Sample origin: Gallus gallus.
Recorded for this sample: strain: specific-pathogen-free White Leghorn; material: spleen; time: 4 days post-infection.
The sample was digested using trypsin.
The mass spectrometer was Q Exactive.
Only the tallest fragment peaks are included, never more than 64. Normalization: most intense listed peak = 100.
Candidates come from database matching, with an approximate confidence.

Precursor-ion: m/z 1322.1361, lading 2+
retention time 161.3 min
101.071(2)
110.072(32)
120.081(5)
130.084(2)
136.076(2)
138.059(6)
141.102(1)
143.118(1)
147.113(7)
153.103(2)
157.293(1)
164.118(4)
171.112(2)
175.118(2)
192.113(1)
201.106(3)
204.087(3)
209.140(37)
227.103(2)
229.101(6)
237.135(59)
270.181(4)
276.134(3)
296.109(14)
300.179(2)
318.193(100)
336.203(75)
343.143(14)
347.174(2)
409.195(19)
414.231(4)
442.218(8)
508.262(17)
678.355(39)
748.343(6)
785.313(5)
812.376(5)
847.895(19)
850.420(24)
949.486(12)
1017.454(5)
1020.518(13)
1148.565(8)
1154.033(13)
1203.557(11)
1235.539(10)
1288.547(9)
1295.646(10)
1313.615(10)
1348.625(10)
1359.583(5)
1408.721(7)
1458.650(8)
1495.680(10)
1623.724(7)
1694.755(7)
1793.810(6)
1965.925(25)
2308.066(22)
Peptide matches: {"HVVPMNPETDDLFQAVGDGIVLC[Methylthio]K": "99%"}
Calculated mass: 2642.2543 Da | Matched intensity: 86% | Backbone bonds with an ion: 13 of 23 | Protein match: Lymphocyte cytosolic protein 1 (LCP1, A0A8V0XLM7) | Protein positions: 178-201 | Precursor neutral mass: 2642.258 Da
Annotated peaks: y1 147.113, y2 296.109, y3 409.195, y4 508.262, y6 678.355, y8 850.420, y9 949.486, y10 1020.518, y11 1148.565, y12 1295.646, y13 1408.721, y21 2308.066, b2 237.135, b3 336.203, b11 1235.539, b12 1348.625, b13 1495.680, b13^2+ 748.343, b14 1623.724, b14^2+ 812.376, b15^2+ 847.895, b18 1965.925, y1-17 130.084, b3-18 318.193, a2 209.140, precursor-17^2+ 1313.615, AV-28 internal 143.118, AV internal 171.112, PM-28 internal 201.106, PE internal 227.103, PM internal 229.101, GIV internal 270.181, FQ internal 276.134, PMN internal 343.143, FQA internal 347.174, imm(Q) 101.071, imm(H) 110.072, imm(F) 120.081